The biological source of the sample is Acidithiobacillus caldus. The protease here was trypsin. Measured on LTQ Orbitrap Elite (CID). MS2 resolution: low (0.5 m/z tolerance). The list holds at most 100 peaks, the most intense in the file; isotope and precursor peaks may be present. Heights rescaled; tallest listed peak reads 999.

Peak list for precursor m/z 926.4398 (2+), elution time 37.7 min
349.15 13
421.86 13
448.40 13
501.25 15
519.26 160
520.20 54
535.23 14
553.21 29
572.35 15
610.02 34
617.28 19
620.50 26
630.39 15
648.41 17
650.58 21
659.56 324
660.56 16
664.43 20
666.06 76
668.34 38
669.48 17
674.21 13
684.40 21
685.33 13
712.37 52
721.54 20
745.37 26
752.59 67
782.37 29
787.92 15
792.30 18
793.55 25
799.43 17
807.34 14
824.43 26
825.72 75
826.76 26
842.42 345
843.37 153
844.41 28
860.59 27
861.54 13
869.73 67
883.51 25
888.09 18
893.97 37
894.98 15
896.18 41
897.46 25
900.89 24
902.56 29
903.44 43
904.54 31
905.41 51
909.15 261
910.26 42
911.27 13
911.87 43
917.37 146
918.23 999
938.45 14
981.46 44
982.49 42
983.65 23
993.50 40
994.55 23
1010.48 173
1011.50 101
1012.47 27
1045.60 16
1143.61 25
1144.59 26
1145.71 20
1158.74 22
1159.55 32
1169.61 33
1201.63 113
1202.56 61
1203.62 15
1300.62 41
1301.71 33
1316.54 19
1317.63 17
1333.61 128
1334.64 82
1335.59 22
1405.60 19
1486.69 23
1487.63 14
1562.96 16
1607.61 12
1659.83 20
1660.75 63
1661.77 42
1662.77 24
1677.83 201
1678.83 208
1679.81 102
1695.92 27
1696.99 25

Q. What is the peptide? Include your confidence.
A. NSFGEVGYRPPEASADR, 99%

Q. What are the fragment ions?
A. 842.42 -> y8 | 659.56 -> y12²⁺ | 1678.83 -> b16+i | 1677.83 -> b16 | 1010.48 -> b9 | 519.26 -> y5 | 843.37 -> y8+i | 917.37 -> prec-H2O²⁺ | 1333.61 -> b12 | 1201.63 -> y11-NH3 | 1011.50 -> b9+i | 1334.64 -> b12+i | 1660.75 -> b16-NH3 | 1202.56 -> y11-NH3+i | 520.20 -> y5+i | 981.46 -> y9-NH3 | 1661.77 -> b16-NH3+i | 1300.62 -> y12-NH3 | 993.50 -> b9-NH3 | 1301.71 -> y12-NH3+i | 824.43 -> y8-H2O | 745.37 -> y7 | 1144.59 -> y10-NH3 | 1143.61 -> y10-H2O | 1486.69 -> y14-NH3 | 994.55 -> b9-NH3+i | 1145.71 -> y10-NH3+i | 617.28 -> b6-NH3 | 1487.63 -> y14-NH3+i

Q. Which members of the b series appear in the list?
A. b9, b12 and b16.